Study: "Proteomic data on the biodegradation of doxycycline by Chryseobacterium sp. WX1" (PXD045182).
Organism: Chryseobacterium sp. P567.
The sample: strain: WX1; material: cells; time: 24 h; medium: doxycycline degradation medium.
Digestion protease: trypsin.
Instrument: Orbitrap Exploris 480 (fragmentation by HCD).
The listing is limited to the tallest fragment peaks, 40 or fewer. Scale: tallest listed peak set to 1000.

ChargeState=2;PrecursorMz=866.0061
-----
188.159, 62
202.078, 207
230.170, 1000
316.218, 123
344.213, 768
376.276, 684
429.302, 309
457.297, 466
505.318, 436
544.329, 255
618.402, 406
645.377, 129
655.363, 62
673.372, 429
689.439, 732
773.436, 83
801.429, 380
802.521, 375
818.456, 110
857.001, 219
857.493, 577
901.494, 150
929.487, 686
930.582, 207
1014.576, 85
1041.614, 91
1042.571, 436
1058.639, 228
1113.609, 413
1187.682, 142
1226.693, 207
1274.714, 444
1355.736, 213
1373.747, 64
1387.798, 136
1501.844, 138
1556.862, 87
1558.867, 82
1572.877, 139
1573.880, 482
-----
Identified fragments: none made
Suggested sequence: unassigned
Neutral mass: 1729.998 Da